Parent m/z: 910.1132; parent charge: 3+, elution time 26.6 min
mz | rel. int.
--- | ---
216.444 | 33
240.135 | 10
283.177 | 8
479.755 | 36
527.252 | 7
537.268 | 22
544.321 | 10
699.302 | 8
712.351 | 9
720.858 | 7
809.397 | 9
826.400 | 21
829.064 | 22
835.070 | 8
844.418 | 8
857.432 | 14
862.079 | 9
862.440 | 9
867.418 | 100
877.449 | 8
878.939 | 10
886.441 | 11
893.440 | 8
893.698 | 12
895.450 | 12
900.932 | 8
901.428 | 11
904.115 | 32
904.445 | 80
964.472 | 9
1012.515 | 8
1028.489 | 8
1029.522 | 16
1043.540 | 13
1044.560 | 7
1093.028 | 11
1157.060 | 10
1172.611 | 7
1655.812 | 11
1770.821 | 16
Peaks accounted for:
544.321	y5+
479.755	y8++
537.268	y9++
886.441	y23+++
1655.812	b15+
1770.821	b16+
1028.489	b18++
1093.028	b19++
720.858	y12-NH3++
964.472	y16-NH3++
240.135	b3-H2O+
904.115	p-H2O+++
904.445	p-NH3+++
Interpretation: ASVAAQQQEETQRVEDREEGSRPK - 0.60
Neutral mass: 2727.318 Da

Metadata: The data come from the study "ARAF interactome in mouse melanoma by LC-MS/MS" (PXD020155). Biological source: Mus musculus. The sample: strain: NRAS-mutated mouse melanoma cells; material: cultured melanoma cells; medium: HAM F-12 with 10% fetal bovine serum; extract: anti-ARAF immunoprecipitation, on-bead tryptic digest. Protein cleavage by trypsin. Note that the data were acquired on Q Exactive HF-X with HCD fragmentation.